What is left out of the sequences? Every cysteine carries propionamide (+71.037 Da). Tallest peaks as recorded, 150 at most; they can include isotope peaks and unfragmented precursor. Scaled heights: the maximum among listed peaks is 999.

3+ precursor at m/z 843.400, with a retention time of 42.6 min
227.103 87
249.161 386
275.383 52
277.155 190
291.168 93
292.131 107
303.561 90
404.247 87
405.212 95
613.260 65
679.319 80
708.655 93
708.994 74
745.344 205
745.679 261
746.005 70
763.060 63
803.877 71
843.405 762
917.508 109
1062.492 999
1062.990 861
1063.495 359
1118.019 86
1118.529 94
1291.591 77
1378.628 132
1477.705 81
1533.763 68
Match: LYQPEYQEVSTEEQREDISGK, 0.90
Modified residues: none
Elemental formula: C108H166N28O42
Explained intensity: 67%
Taxon: Bos taurus
Observed mass: 2527.178 Da
Explained peaks: int. PE = 227.10; a2 = 249.16; b2 = 277.16; y3 = 291.17; y4 = 404.25; b3 = 405.21; y18+++ = 708.66; y18+++ isotope = 708.99; y14++ = 803.88; y18++ = 1062.49; y18++ isotope = 1062.99; y18++ 2nd isotope = 1063.50; y19-NH3++ = 1118.02; y19-NH3++ isotope = 1118.53; y11 = 1291.59; y12 = 1378.63; y13 = 1477.71

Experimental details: Sample species: Bos taurus. The sample: strain: German Holstein; material: kidney cortex and medulla; medium: total mixed ration, 15% crude protein. The protease used was trypsin. The measurements were made on Q Exactive HF.